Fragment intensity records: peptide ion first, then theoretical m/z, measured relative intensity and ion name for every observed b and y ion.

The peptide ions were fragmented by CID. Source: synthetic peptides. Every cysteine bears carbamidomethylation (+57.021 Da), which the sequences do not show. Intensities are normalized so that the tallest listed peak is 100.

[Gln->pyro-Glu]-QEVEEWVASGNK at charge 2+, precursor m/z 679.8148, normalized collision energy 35
241.082;2 (b(2))
261.156;3 (y(2))
288.161;1 (y(6)^2)
318.177;13 (y(3))
340.150;17 (b(3))
405.209;59 (y(4))
445.722;1 (y(8)^2)
469.193;20 (b(4))
476.246;90 (y(5))
510.243;8 (y(9)^2)
559.777;13 (y(10)^2)
575.315;62 (y(6))
598.235;45 (b(5))
624.299;1 (y(11)^2)
761.394;57 (y(7))
784.315;69 (b(6))
883.383;100 (b(7))
890.437;26 (y(8))
954.420;64 (b(8))
1019.479;12 (y(9))
1041.452;24 (b(9))
1098.474;3 (b(10))
1212.517;8 (b(11))

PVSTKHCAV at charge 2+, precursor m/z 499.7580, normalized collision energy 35
189.123;2 (y(2))
197.128;1 (b(2))
284.160;12 (b(3))
349.154;13 (y(3))
358.181;2 (y(6)^2)
385.208;8 (b(4))
405.700;18 (b(7)^2)
441.219;100 (b(8)^2)
451.232;8 (y(8)^2)
486.213;12 (y(4))
513.303;4 (b(5))
614.308;14 (y(5))
650.362;2 (b(6))
715.356;38 (y(6))
810.393;4 (b(7))

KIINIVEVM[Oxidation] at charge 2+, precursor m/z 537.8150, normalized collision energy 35
166.053;12 (y(1))
235.160;1 (b(4)^2)
242.186;2 (b(2))
265.122;13 (y(2))
341.237;1 (b(6)^2)
355.270;4 (b(3))
394.164;7 (y(3))
405.758;2 (b(7)^2)
455.292;9 (b(8)^2)
469.313;3 (b(4))
493.233;100 (y(4))
582.397;87 (b(5))
606.317;2 (y(5))
681.466;13 (b(6))
720.360;5 (y(6))
810.508;10 (b(7))
833.444;5 (y(7))
909.577;21 (b(8))

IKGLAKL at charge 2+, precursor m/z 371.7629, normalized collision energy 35
132.102;9 (y(1))
242.186;27 (b(2))
260.197;5 (y(2))
299.208;1 (b(3))
306.216;7 (b(6)^2)
315.221;25 (y(6)^2)
331.234;5 (y(3))
412.292;5 (b(4))
444.318;3 (y(4))
483.329;7 (b(5))
501.340;100 (y(5))
611.424;17 (b(6))
629.434;12 (y(6))

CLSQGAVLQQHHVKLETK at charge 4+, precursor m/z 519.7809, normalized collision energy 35
245.647;19 (y(4)^2)
248.160;14 (y(2))
274.122;8 (b(2))
361.154;2 (b(3))
416.567;1 (y(10)^3)
427.758;2 (y(7)^2)
454.261;17 (y(11)^3)
487.284;17 (y(12)^3)
489.213;2 (b(4))
490.287;2 (y(4))
496.288;5 (y(8)^2)
510.963;34 (y(13)^3)
529.612;5 (b(14)^3)
546.234;5 (b(5))
560.317;6 (y(9)^2)
567.307;3 (b(15)^3)
572.657;6 (y(15)^3)
601.667;100 (y(16)^3)
610.321;36 (b(16)^3)
617.271;11 (b(6))
618.382;4 (y(5))
624.346;19 (y(10)^2)
639.362;6 (y(17)^3)
644.004;3 (b(17)^3)
680.888;48 (y(11)^2)
716.340;7 (b(7))
717.451;3 (y(6))
730.423;27 (y(12)^2)
765.941;3 (y(13)^2)
794.452;27 (y(14)^2)
829.424;2 (b(8))

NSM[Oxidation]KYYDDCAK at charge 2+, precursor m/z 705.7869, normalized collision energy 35
218.150;3 (y(2))
320.642;3 (b(5)^2)
378.181;25 (y(3))
459.687;7 (b(7)^2)
467.684;2 (y(7)^2)
477.213;34 (b(4))
493.208;44 (y(4))
517.200;32 (b(8)^2)
597.216;7 (b(9)^2)
605.249;1 (y(9)^2)
608.234;44 (y(5))
632.734;10 (b(10)^2)
640.276;42 (b(5))
648.765;100 (y(10)^2)
771.298;81 (y(6))
803.339;16 (b(6))
918.366;17 (b(7))
934.361;98 (y(7))
1033.393;16 (b(8))
1062.456;3 (y(8))
1193.424;4 (b(9))
1264.461;9 (b(10))

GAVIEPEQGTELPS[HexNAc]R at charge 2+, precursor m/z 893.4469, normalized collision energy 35
341.218;12 (b(4))
465.230;1 (y(2))
470.261;52 (b(5))
562.283;58 (y(3))
567.314;1 (b(6))
658.820;15 (y(10)^2)
675.367;25 (y(4))
696.356;5 (b(7))
723.341;9 (y(11)^2)
779.883;12 (y(12)^2)
804.410;6 (y(5))
824.415;14 (b(8))
829.418;3 (y(13)^2)
881.436;4 (b(9))
905.457;3 (y(6))
962.479;14 (y(7))
982.484;7 (b(10))
1090.537;5 (y(8))
1111.527;33 (b(11))
1219.580;2 (y(9))
1224.611;100 (b(12))
1316.633;97 (y(10))
1321.663;2 (b(13))
1445.675;21 (y(11))
1558.760;1 (y(12))
1611.775;2 (b(14))

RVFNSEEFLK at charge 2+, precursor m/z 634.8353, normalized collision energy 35
256.177;2 (b(2))
260.197;14 (y(2))
367.185;2 (b(6)^2)
403.245;3 (b(3))
407.265;28 (y(3))
431.706;4 (b(7)^2)
505.241;3 (b(8)^2)
517.288;8 (b(4))
536.308;24 (y(4))
561.783;2 (b(9)^2)
604.320;6 (b(5))
665.350;2 (y(5))
733.363;41 (b(6))
752.383;4 (y(6))
862.405;100 (b(7))
866.425;3 (y(7))
1009.474;91 (b(8))
1013.494;5 (y(8))
1112.562;5 (y(9))
1122.558;78 (b(9))

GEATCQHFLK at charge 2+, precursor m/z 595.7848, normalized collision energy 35
187.071;7 (b(2))
258.108;6 (b(3))
260.197;10 (y(2))
359.156;5 (b(4))
407.265;26 (y(3))
416.710;6 (y(6)^2)
466.190;5 (b(8)^2)
467.234;25 (y(7)^2)
502.753;100 (y(8)^2)
519.187;2 (b(5))
522.732;5 (b(9)^2)
544.324;21 (y(4))
567.274;29 (y(9)^2)
647.245;2 (b(6))
672.383;15 (y(5))
784.304;19 (b(7))
832.413;33 (y(6))
931.373;18 (b(8))
933.461;21 (y(7))
1004.498;16 (y(8))
1044.457;37 (b(9))

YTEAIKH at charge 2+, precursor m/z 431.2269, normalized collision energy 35
156.077;57 (y(1))
234.650;1 (y(4)^2)
265.118;39 (b(2))
284.172;11 (y(2))
299.171;7 (y(5)^2)
349.695;23 (y(6)^2)
394.161;6 (b(3))
397.256;16 (y(3))
465.198;17 (b(4))
468.293;31 (y(4))
578.282;22 (b(5))
597.336;100 (y(5))
698.383;24 (y(6))
706.377;7 (b(6))

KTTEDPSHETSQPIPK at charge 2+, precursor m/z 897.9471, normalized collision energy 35
454.302;9 (y(4))
460.240;3 (b(4))
513.230;2 (b(9)^2)
563.754;2 (b(10)^2)
575.267;55 (b(5))
582.361;1 (y(5))
607.270;2 (b(11)^2)
610.817;3 (y(11)^2)
668.331;4 (y(12)^2)
669.393;3 (y(6))
671.299;10 (b(12)^2)
672.320;2 (b(6))
719.826;13 (b(13)^2)
732.852;5 (y(13)^2)
759.352;4 (b(7))
770.441;17 (y(7))
776.368;58 (b(14)^2)
783.376;8 (y(14)^2)
824.894;5 (b(15)^2)
833.900;20 (y(15)^2)
1025.453;11 (b(9))
1036.542;5 (y(9))
1123.574;4 (y(10))
1126.501;3 (b(10))
1213.533;6 (b(11))
1220.627;100 (y(11))
1335.654;11 (y(12))
1341.592;24 (b(12))
1464.697;2 (y(13))
1551.729;45 (b(14))
1565.744;2 (y(14))

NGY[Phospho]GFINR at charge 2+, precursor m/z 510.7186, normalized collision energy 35
172.072;6 (b(2))
175.119;9 (y(1))
289.162;70 (y(2))
402.246;67 (y(3))
415.101;30 (b(3))
425.186;2 (y(6)^2)
453.697;66 (y(7)^2)
472.123;8 (b(4))
549.314;15 (y(4))
606.336;100 (y(5))
619.191;19 (b(5))
732.275;14 (b(6))
846.318;6 (b(7))
849.365;25 (y(6))
906.387;4 (y(7))

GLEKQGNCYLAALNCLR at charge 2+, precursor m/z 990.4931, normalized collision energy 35
288.203;2 (y(2))
300.155;2 (b(3))
428.250;7 (b(4))
448.234;11 (y(3))
547.295;1 (y(9)^2)
556.309;27 (b(5))
562.277;52 (y(4))
582.279;1 (b(10)^2)
613.330;6 (b(6))
617.798;2 (b(11)^2)
627.310;1 (y(10)^2)
675.361;63 (y(5))
684.332;2 (y(11)^2)
709.858;1 (b(13)^2)
712.842;1 (y(12)^2)
727.373;9 (b(7))
746.398;89 (y(6))
776.872;2 (y(13)^2)
817.435;94 (y(7))
840.919;95 (y(14)^2)
846.895;2 (b(15)^2)
887.404;8 (b(8))
903.437;1 (b(16)^2)
905.440;36 (y(15)^2)
930.519;48 (y(8))
961.982;5 (y(16)^2)
1050.467;9 (b(9))
1093.582;37 (y(9))
1163.551;27 (b(10))
1234.589;30 (b(11))
1253.613;36 (y(10))
1305.626;24 (b(12))
1367.656;19 (y(11))
1418.710;22 (b(13))
1424.677;100 (y(12))
1532.753;6 (b(14))
1552.736;51 (y(13))
1680.831;2 (y(14))
1692.783;2 (b(15))
1805.867;5 (b(16))

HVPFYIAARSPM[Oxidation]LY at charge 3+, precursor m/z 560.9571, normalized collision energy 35
182.081;7 (y(1))
237.135;2 (b(2))
295.165;8 (y(2))
379.205;10 (b(6)^2)
414.724;12 (b(7)^2)
427.215;3 (y(7)^2)
442.201;3 (y(3))
450.242;5 (b(8)^2)
462.734;22 (y(8)^2)
481.256;3 (b(4))
519.276;6 (y(9)^2)
528.293;21 (b(9)^2)
539.253;42 (y(4))
571.809;9 (b(10)^2)
600.808;2 (y(10)^2)
620.335;2 (b(11)^2)
626.285;10 (y(5))
644.319;9 (b(5))
674.342;3 (y(11)^2)
693.853;65 (b(12)^2)
722.868;2 (y(12)^2)
750.395;100 (b(13)^2)
757.403;5 (b(6))
782.387;13 (y(6))
828.440;1 (b(7))
853.424;7 (y(7))
924.461;7 (y(8))